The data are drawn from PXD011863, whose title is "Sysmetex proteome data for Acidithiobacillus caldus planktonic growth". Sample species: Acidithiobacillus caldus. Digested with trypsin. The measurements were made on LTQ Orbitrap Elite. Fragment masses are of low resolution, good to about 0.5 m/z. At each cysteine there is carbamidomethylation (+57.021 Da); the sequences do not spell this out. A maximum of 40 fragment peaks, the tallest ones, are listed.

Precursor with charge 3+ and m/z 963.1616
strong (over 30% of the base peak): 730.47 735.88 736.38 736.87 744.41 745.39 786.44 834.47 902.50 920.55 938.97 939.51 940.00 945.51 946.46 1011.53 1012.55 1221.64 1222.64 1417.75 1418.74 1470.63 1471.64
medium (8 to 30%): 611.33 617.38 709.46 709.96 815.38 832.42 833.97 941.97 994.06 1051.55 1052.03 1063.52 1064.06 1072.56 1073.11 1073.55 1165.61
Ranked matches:
1) SGTELARAPQPLPVPQEDVSAPAAGSWR (90%)
Modified residues: none
Chemical formula: C126H199N37O41
Monoisotopic mass: 2886.4624 Da
Precursor error: +0.2 ppm
Explained intensity: 59%
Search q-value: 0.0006
Source protein: Carboxysome shell protein (BAE27_10680, A0A1E7YL28)
Location: 715-742
Species: Acidithiobacillus caldus
Observed mass: 2886.463 Da
Fragment ions: 735.88 [y14++], 744.41 [y7], 1417.75 [b14], 1221.64 [b12], 1418.74 [b14 iso1], 1011.53 [b10], 1470.63 [y14], 902.50 [y9], 1222.64 [b12 iso1], 938.97 [y18++], 786.44 [b8], 1471.64 [y14 iso1], 1012.55 [b10 iso1], 745.39 [y7 iso1], 815.38 [y8], 833.97 [y16++], 1052.03 [y20++], 1063.52 [b21-H2O++], 611.33 [b12++], 709.46 [b14++], 1072.56 [b21++]